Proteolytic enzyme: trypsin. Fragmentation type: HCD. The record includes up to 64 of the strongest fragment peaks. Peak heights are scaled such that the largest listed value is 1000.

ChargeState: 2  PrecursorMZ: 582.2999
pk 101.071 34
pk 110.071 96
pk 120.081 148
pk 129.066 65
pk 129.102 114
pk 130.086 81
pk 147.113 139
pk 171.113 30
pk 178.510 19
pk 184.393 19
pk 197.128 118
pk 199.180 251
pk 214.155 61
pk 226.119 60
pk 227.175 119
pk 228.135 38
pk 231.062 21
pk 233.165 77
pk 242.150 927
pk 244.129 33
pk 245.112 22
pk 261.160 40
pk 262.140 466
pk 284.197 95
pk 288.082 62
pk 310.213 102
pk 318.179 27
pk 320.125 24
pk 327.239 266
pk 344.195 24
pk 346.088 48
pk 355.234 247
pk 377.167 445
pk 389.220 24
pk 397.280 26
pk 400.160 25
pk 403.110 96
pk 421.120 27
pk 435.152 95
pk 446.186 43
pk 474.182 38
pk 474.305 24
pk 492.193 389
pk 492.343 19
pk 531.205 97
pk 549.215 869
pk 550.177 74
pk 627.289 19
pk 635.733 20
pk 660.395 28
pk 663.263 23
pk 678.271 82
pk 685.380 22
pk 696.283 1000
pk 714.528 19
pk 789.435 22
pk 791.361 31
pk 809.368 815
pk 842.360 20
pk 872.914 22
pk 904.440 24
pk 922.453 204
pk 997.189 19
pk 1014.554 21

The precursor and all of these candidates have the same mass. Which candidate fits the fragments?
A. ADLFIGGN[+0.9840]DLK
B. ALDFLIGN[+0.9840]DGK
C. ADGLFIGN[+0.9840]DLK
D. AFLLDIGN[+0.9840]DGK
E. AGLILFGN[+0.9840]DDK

Answer: E
Count of matched b and y ions: 1 for A, 1 for B, 1 for C, 1 for D and 11 for E.

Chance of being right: 99%
Ion assignments:
696.28	y6
242.15	b3
549.22	y5
809.37	y7
262.14	y2
377.17	y3
492.19	y4
327.24	a4
199.18	internal LI-28
355.23	b4
922.45	y8
120.08	immonium F
147.11	y1
227.18	internal LI
129.10	y1-18
531.21	y5-18
403.11	internal GN[+0.9840]DD
284.20	internal GLI
435.15	internal FGN[+0.9840]D
678.27	y6-18
130.09	y1-17
233.17	internal LF-28
129.07	b2
288.08	internal GN[+0.9840]D
214.16	a3
346.09	internal N[+0.9840]DD
261.16	internal LF
474.18	y4-18
101.07	a2
244.13	y2-18
791.36	y7-18
171.11	internal GL
318.18	internal LFG
397.28	internal GLIL
320.13	internal FGN[+0.9840]
904.44	y8-18
245.11	y2-17
231.06	internal N[+0.9840]D